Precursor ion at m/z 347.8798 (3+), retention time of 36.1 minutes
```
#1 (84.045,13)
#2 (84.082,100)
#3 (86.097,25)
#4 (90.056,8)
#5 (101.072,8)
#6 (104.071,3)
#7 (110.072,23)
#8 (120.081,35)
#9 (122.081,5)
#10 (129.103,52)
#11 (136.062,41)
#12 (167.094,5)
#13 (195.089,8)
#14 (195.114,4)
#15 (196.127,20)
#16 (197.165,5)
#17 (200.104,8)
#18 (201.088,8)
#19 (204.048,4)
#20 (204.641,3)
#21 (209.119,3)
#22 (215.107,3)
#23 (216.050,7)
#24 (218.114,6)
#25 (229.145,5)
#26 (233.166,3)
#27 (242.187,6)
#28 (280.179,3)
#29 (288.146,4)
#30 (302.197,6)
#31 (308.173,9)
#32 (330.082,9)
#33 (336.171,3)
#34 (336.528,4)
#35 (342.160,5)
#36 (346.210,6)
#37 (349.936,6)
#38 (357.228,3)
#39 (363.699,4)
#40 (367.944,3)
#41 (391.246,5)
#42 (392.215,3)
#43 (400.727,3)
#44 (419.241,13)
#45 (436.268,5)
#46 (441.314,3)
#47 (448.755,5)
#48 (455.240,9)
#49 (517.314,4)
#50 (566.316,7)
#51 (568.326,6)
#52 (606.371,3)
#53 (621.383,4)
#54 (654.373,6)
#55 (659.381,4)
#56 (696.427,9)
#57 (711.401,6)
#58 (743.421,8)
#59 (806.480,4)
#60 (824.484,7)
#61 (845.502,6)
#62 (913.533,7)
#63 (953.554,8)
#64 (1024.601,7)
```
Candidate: KLGHFLKQA, near certain, 99%
Modified residues: none | Formula: C49H80N14O11 | Error: +4.3 ppm | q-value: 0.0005 | From protein: HBS1-like protein (HBS1L, Q9Y450) | Order not fixed by the main ion series: F5-L6
Interpreted peaks:
```
#1 (84.045,13) <imm(Q-NH3)>
#2 (84.082,100) <imm(K-NH3)>
#3 (86.097,25) <imm(L/I)>
#4 (90.056,8) <y1>
#5 (101.072,8) <imm(Q)>
#6 (104.071,3) <none>
#7 (110.072,23) <imm(H)>
#8 (120.081,35) <imm(F)>
#9 (122.081,5) <none>
#10 (129.103,52) <none>
#11 (136.062,41) <none>
#12 (167.094,5) <none>
#13 (195.089,8) <none>
#14 (195.114,4) <none>
#15 (196.127,20) <none>
#16 (197.165,5) <none>
#17 (200.104,8) <y2-H2O>
#18 (201.088,8) <y2-NH3>
#19 (204.048,4) <none>
#20 (204.641,3) <none>
#21 (209.119,3) <none>
#22 (215.107,3) <none>
#23 (216.050,7) <none>
#24 (218.114,6) <y2>
#25 (229.145,5) <none>
#26 (233.166,3) <none>
#27 (242.187,6) <b2>
#28 (280.179,3) <none>
#29 (288.146,4) <none>
#30 (302.197,6) <none>
#31 (308.173,9) <LGH internal>
#32 (330.082,9) <none>
#33 (336.171,3) <none>
#34 (336.528,4) <none>
#35 (342.160,5) <GHF internal>
#36 (346.210,6) <y3>
#37 (349.936,6) <none>
#38 (357.228,3) <none>
#39 (363.699,4) <y6-NH3 2+>
#40 (367.944,3) <none>
#41 (391.246,5) <none>
#42 (392.215,3) <y7-NH3 2+>
#43 (400.727,3) <y7 2+>
#44 (419.241,13) <b4-NH3>
#45 (436.268,5) <b4>
#46 (441.314,3) <none>
#47 (448.755,5) <y8-NH3 2+>
#48 (455.240,9) <LGHF internal>
#49 (517.314,4) <FLKQ internal>
#50 (566.316,7) <b5-NH3>
#51 (568.326,6) <none>
#52 (606.371,3) <y5>
#53 (621.383,4) <none>
#54 (654.373,6) <none>
#55 (659.381,4) <none>
#56 (696.427,9) <b6>
#57 (711.401,6) <none>
#58 (743.421,8) <y6>
#59 (806.480,4) <none>
#60 (824.484,7) <none>
#61 (845.502,6) <none>
#62 (913.533,7) <y8>
#63 (953.554,8) <none>
#64 (1024.601,7) <none>
```

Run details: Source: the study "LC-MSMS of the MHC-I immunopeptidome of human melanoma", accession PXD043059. The sample is from Homo sapiens. Sample conditions: extract: MHC class I immunoprecipitated peptides. The peptides were measured without protease digestion. Acquisition instrument: orbitrap.